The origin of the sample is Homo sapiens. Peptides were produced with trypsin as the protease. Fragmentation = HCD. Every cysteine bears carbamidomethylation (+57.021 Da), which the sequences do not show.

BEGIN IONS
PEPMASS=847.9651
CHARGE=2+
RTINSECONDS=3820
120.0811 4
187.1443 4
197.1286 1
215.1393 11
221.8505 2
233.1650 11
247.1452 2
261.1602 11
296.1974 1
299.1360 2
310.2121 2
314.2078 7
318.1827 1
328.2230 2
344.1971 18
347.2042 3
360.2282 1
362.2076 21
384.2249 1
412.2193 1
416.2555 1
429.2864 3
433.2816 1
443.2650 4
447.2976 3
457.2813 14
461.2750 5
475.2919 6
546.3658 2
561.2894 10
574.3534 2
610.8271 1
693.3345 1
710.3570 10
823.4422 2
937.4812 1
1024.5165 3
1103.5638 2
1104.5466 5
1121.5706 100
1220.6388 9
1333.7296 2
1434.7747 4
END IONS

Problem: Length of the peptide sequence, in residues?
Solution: Number of residues: 15.

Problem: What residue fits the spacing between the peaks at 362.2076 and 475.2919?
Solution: Subtraction gives 113.0843, which matches the residue mass of leucine or isoleucine (L/I) (113.0841).

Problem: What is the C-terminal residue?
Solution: R, that is, arginine.

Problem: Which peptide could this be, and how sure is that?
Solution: FITLVPSNLPHEATR
ID confidence: high

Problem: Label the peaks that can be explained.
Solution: 347.2042 y3 | 710.3570 y6 | 823.4422 y7 | 937.4812 y8 | 1024.5165 y9 | 1121.5706 y10 | 561.2894 y10^2 | 1220.6388 y11 | 610.8271 y11^2 | 1333.7296 y12 | 1434.7747 y13 | 261.1602 b2 | 362.2076 b3 | 475.2919 b4 | 693.3345 y6-17 | 1103.5638 y10-18 | 1104.5466 y10-17 | 344.1971 b3-18 | 457.2813 b4-18 | 233.1650 a2 | 447.2976 a4 | 187.1443 int IT-28 | 197.1286 int VP | 215.1393 int IT | 296.1974 int TLV-18 | 299.1360 int PSN | 310.2121 int LVP | 314.2078 int TLV | 328.2230 int ITL | 412.2193 int PSNL | 120.0811 imm. F